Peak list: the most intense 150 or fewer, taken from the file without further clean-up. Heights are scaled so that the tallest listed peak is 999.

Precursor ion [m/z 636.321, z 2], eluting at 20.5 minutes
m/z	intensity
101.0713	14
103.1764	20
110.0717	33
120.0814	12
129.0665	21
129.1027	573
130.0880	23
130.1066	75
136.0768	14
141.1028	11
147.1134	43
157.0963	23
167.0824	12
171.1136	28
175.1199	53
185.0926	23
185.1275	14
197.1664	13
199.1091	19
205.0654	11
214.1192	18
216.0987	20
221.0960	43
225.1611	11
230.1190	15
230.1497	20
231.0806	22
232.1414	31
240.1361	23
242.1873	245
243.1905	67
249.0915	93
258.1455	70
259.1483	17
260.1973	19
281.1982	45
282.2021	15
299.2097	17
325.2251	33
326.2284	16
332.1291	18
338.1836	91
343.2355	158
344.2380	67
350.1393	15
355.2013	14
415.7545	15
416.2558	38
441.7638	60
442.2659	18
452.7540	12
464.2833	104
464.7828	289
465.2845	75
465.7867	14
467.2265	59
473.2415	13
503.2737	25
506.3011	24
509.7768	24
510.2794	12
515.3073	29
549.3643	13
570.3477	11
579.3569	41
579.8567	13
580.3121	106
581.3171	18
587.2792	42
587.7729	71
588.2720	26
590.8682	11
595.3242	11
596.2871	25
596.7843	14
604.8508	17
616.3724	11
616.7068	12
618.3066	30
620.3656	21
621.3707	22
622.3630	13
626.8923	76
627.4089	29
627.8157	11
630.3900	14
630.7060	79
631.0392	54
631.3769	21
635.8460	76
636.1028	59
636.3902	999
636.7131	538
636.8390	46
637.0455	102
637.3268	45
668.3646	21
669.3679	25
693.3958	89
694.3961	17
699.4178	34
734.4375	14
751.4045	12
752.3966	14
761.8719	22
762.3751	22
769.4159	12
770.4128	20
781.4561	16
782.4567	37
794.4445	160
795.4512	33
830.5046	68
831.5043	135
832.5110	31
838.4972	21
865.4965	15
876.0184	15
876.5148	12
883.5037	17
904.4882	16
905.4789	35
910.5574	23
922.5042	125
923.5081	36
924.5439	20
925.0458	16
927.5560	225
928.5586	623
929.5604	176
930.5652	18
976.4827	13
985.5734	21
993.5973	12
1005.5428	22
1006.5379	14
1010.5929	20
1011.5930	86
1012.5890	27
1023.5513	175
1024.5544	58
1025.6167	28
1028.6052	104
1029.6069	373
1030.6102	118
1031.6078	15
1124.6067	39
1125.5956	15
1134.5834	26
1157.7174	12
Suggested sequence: M[Oxidation]TTQTIIEYR
Chance of being right: 99%
Lower-ranked matches: none close
Modifications: oxidation on M1 | Formula: C54H90N14O19S | Calculated mass: 1270.6227 Da | Share of listed intensity explained: 16% | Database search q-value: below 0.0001 | From protein: DNA-directed RNA polymerase subunit beta' (rpoC, Q727C6) | Neutral mass: 1270.627 Da | Order taken from the database: none
Assigned peaks: 1023.5513 y(8), 794.4445 y(6), 922.5042 y(7), 580.3121 y(4), 249.0915 b(2), 338.1836 y(2), 693.3958 y(5), 467.2265 y(3), 1024.5544 y(8) 13C, 175.1199 y(1), 221.0960 a(2), 1124.6067 y(9), 923.5081 y(7) 13C, 905.4789 y(7)-NH3, 795.4512 y(6) 13C, 503.2737 y(8)-H2O++, 185.0926 b(2)-CH4SO, 231.0806 b(2)-H2O, 1005.5428 y(8)-H2O, 581.3171 y(4) 13C, 332.1291 b(3)-H2O, 694.3961 y(5) 13C, 904.4882 y(7)-H2O, 350.1393 b(3), 136.0768 imm Y, 1006.5379 y(8)-H2O 13C, 101.0713 imm Q, 452.7540 y(7)-H2O++
Another precursor seems to contribute: IKTPPLSSSVLK, 2+, precursor 635.40. Ions: 147.1134 y(1), 242.1873 b(2), 260.1973 y(2), 343.2355 b(3), 620.3656 y(6), 830.5046 y(8), 927.5560 y(9), 1010.5929 b(10), 1028.6052 y(10)

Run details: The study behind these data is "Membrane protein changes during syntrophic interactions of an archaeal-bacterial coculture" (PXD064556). The study's record names Nitratidesulfovibrio vulgaris str. Hildenborough and Methanococcus maripaludis S2. Conditions of this sample: material: whole cells; medium: CCMA medium, anaerobic, 37 °C; time: stationary phase. The digestion used trypsin. Fragmentation was carried out by HCD, with Orbitrap Exploris 480 as the instrument.